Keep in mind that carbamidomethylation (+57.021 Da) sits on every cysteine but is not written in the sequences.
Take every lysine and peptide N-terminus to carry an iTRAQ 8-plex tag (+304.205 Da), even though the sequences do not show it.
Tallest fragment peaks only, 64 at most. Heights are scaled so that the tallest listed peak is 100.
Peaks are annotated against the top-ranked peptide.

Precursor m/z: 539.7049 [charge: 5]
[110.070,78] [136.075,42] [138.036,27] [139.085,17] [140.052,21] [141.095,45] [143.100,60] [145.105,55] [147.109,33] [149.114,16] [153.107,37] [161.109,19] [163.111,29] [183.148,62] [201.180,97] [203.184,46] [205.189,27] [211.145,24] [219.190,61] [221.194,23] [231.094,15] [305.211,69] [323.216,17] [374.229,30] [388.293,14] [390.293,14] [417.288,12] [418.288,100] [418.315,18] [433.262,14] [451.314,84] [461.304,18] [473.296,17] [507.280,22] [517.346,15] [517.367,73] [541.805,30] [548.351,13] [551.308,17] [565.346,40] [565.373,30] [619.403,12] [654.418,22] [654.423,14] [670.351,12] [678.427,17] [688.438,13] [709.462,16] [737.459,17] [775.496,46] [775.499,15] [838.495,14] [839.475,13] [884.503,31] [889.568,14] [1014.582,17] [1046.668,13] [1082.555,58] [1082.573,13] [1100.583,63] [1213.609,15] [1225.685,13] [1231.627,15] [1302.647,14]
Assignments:
y1: 451.314
y2: 565.373
y3: 678.427
y4: 775.499
b1: 418.288
b2: 517.367
b3: 654.423
b5: 884.503
b6(2+): 507.280
b7: 1100.583
b8: 1231.627
b9: 1302.647
y2-NH3: 548.351
y7-NH3(2+): 688.438
b4-H2O: 737.459
b7-H2O: 1082.573
b7-H2O(2+): 541.805
b8-H2O: 1213.609
a1: 390.293
immonium H: 110.070
intact tag: 305.211
Rank 1: IVHTEESMAQGKPINK (prob. 99%)
PTMs: only the fixed ones
Formula: C97[13C]21H200N31[15N]3O34S
Theoretical neutral mass: 2693.5302 Da
Precursor error: -15.6 ppm
Bond coverage: 12 of 15
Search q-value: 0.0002
Protein's organism: Arachis hypogaea
Precursor neutral mass: 2693.488 Da
Residues the ladder does not order: T4-E5, Q10-K12

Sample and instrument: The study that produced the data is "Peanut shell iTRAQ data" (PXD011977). The analysed material came from Arachis hypogaea. Recorded for this sample: run type: fraction series; material: shell; extract: high-pH reversed-phase peptide fraction; itraq channels: mixed treatment conditions. The protease used was trypsin. Run on TripleTOF 5600.